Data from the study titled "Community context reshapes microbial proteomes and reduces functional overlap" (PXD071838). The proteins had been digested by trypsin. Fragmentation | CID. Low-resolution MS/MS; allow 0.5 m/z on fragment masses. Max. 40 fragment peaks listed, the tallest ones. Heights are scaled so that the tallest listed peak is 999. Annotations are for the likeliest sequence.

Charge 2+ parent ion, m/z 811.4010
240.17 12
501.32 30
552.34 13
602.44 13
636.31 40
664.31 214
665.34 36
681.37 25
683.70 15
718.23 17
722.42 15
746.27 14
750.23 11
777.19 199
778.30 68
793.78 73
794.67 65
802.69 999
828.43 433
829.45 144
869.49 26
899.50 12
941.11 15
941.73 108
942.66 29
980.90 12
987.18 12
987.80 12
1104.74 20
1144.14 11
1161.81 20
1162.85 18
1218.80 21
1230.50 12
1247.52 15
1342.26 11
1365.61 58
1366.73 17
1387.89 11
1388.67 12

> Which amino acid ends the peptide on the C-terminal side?
R = arginine.

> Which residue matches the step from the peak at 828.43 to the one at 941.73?
With a residue mass of 113.08, leucine or isoleucine (L/I) matches the gap of 113.30.

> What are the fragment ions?
mz,ion
501.32,b5-NH3+
664.31,b6-NH3+
665.34,b6-NH3+ M+1
681.37,b6+
802.69,p-H2O++
828.43,y7+
829.45,y7+ M+1
941.73,y8+
942.66,y8+ M+1
1161.81,y10+
1162.85,y10+ M+1
1218.80,y11+
1365.61,y12+
1366.73,y12+ M+1

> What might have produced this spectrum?
1. QQFGGYLPENELAR, confident, 99%

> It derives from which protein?
Glycosyl hydrolase family 67 N-terminus (SAMN02745229_03857, A0A1M6F6W8, Butyrivibrio fibrisolvens), residues 482 to 495.